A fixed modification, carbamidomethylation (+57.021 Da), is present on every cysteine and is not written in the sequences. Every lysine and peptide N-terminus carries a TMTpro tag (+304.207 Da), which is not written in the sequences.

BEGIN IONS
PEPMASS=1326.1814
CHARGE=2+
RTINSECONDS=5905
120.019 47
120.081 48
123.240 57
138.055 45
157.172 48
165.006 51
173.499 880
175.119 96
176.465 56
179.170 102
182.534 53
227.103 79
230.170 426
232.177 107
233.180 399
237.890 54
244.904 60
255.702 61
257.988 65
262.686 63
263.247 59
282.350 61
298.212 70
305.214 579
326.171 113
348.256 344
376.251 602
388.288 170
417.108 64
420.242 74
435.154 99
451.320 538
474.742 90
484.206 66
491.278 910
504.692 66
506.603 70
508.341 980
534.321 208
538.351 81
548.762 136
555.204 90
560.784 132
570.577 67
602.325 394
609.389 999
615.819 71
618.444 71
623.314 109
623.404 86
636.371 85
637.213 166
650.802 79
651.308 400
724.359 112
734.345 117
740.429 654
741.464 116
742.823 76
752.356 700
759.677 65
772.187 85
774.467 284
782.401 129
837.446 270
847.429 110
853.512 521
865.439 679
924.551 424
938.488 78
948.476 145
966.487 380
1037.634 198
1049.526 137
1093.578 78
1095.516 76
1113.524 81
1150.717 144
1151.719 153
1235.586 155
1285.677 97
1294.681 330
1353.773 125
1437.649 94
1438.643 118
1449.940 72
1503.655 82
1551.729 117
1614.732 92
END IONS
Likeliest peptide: ADCTITM(ox)ADSDLLALMTGK
Confidence: very strong, 99%
Not ruled out: nothing close
Mods: oxidation on M7; Precursor mass error: -1.2 ppm; Explained intensity: 61%; Cleavages seen: 15 of 18; Neutral mass: 2650.348 Da; Stretches of unproven order: A8-D11
Peak annotations: [(609.389, "y3"), (508.341, "y2"), (491.278, "b2"), (752.356, "b4"), (865.439, "b5"), (740.429, "y4"), (376.251, "b1"), (305.214, "cleaved tag"), (451.320, "y1"), (853.512, "y5"), (924.551, "y6"), (651.308, "b3"), (966.487, "b6"), (348.256, "a1"), (837.446, "a5"), (1037.634, "y7"), (1235.586, "b9-CH4SO"), (1151.719, "y8 isotope"), (948.476, "b6-H2O"), (1150.717, "y8"), (1049.526, "b7-CH4SO"), (1438.643, "b11-CH4SO isotope"), (734.345, "b4-H2O"), (724.359, "a4"), (847.429, "b5-H2O"), (623.314, "a3"), (435.154, "int(TM(ox)AD)"), (1437.649, "b11-CH4SO"), (1614.732, "b12"), (1113.524, "b7"), (938.488, "a6"), (1095.516, "b7-H2O"), (298.212, "int(LLA)")]

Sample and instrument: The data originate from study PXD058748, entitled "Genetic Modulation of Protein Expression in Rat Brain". Material from Rattus norvegicus was analysed. Cleaved with trypsin. MS instrument: Orbitrap Fusion | fragmentation: HCD.